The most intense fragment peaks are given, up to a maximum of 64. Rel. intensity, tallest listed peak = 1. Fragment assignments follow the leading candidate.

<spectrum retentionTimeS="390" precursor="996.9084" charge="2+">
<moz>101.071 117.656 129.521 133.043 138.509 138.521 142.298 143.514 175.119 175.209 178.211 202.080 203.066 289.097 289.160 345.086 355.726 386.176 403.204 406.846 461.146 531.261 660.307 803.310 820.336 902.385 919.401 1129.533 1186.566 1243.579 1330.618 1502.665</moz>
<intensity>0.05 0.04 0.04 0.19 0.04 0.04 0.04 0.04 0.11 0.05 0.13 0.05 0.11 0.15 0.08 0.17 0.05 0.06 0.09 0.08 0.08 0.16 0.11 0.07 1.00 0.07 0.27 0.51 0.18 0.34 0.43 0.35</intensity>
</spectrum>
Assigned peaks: y(1) +R at 175.119 | y(2) +N at 289.160 | y(3) +N at 403.204 | y(4) +Q at 531.261 | y(5) +E at 660.307 | y(6) +C(cam) at 820.336 | y(7) +V at 919.401 | y(9) +PL at 1129.533 | y(10) +G at 1186.566 | y(11) +G at 1243.579 | y(12) +S at 1330.618 | y(14) +GD at 1502.665 | b(2) +DS at 203.066 | y(3)-NH3 at 386.176 | y(6)-NH3 at 803.310 | y(7)-NH3 at 902.385 | b(3)-H2O at 345.086 | int(SGG) at 202.080 | int(C(cam)Q) at 289.097 | int(C(cam)QGD) at 461.146 | immonium Q at 101.071 | immonium C(cam) at 133.043
Potential peptides:
  DSC(cam)QGDSGGPLVC(cam)EQNNR (prob. 99%)
PTMs: carbamidomethylation on C3 and carbamidomethylation on C13; Elemental formula: C75H121N27O33S2; Monoisotopic mass: 1991.8062 Da; Precursor error: -2.0 ppm; Bonds covered: 13 of 17; Residues whose order the peaks leave open: D1-S2, C3-Q4, G5-D6, P10-L11

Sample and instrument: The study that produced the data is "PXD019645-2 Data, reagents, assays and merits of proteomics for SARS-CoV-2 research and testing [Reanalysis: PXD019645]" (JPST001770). Peptides were generated by digestion with trypsin. Mass spectrometer used: Orbitrap Fusion Lumos.